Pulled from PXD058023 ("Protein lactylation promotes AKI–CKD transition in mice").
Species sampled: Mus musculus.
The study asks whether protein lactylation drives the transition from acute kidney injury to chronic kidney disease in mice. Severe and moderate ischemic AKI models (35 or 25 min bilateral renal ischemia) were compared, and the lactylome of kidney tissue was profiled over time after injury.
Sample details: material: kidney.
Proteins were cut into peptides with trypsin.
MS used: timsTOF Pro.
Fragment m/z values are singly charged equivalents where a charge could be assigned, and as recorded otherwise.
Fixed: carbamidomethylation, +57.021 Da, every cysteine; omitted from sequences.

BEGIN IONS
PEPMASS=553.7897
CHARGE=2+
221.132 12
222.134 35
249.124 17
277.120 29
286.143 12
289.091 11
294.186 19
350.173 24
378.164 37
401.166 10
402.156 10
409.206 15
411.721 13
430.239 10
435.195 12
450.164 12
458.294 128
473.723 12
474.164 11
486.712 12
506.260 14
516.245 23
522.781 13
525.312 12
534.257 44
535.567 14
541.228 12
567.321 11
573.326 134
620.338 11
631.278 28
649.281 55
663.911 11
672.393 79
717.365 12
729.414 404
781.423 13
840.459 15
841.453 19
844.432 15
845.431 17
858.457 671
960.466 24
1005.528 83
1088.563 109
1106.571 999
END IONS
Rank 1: TFEGVDPK(+86.04)K (90%)
PTMs: hydroxyisobutyrylation on K8
Molecular formula: C50H79N11O17
Error: -0.6 ppm
Precursor neutral mass: 1105.565 Da
Assignments: a2+ = 221.132; b2+ = 249.124; int(FE) = 277.120; a3+ = 350.173; b3+ = 378.164; int(EGVD) = 401.166; y3+ = 458.294; a5+ = 506.260; b5-H2O+ = 516.245; b5+ = 534.257; y4+ = 573.326; b6-H2O+ = 631.278; b6+ = 649.281; y5+ = 672.393; y6+ = 729.414; y7+ = 858.457; b8+ = 960.466; y8+ = 1005.528; precursor+ = 1106.571